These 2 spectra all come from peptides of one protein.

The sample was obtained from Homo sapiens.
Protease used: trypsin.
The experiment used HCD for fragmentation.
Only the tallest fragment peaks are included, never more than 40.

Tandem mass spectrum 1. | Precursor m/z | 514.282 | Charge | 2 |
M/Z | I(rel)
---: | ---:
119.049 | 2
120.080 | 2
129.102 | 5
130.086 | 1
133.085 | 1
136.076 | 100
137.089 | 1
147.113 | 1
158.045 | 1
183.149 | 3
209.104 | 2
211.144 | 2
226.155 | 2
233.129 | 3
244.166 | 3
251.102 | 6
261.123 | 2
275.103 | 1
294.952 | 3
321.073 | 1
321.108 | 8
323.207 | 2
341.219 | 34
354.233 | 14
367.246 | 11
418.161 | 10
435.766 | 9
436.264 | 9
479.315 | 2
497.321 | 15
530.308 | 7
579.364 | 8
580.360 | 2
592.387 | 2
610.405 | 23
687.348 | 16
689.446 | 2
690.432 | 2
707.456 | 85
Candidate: (+42.01)-DYPLRPPK - 99%
Labelled peaks:
m/z 129.10: y1-H2O
m/z 130.09: y1-NH3
m/z 136.08: immonium Y
m/z 147.11: y1
m/z 158.05: b1
m/z 183.15: int(PL-CO)
m/z 211.14: int(PL)
m/z 226.16: y2-H2O
m/z 233.13: int(YP-CO)
m/z 244.17: y2
m/z 261.12: int(YP)
m/z 321.11: b2
m/z 323.21: y3-H2O
m/z 341.22: y3
m/z 354.23: y6^2
m/z 367.25: int(PLR)
m/z 418.16: b3
m/z 435.77: y7^2
m/z 436.26: y7^2 iso1
m/z 497.32: y4
m/z 530.31: int(YPLR)
m/z 610.41: y5
m/z 687.35: b5
m/z 690.43: y6-NH3
m/z 707.46: y6

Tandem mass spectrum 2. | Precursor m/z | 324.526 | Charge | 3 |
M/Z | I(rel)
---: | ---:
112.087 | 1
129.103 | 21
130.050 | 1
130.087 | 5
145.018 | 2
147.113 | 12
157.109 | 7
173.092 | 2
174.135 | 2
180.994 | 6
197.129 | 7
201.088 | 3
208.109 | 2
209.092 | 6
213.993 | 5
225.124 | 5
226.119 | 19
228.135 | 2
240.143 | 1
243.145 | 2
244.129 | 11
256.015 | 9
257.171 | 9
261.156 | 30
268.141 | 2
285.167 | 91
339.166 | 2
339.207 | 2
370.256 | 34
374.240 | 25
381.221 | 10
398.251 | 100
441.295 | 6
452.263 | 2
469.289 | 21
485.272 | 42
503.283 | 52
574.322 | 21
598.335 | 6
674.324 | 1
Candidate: RQLAELNK - 99%
Labelled peaks:
m/z 112.09: immonium R-NH3
m/z 129.10: y1-H2O
m/z 130.09: y1-NH3
m/z 147.11: y1
m/z 173.09: int(AE-CO)
m/z 201.09: int(AE)
m/z 228.14: int(LN)
m/z 243.15: y2-H2O
m/z 244.13: y2-NH3
m/z 257.17: a2
m/z 261.16: y2
m/z 268.14: b2-NH3
m/z 285.17: b2
m/z 370.26: a3
m/z 374.24: y3
m/z 381.22: b3-NH3
m/z 398.25: b3
m/z 441.30: a4
m/z 452.26: b4-NH3
m/z 469.29: b4
m/z 485.27: y4-H2O
m/z 503.28: y4
m/z 574.32: y5
m/z 598.34: b5

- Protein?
  Ubiquitin-conjugating enzyme E2 G1 (UBE2G1, P62253).

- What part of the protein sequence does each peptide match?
  RQLAELNK (12-19), DYPLRPPK (64-71).

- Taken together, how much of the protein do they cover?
  The coverage comes to 16 of 170 residues, or 9%.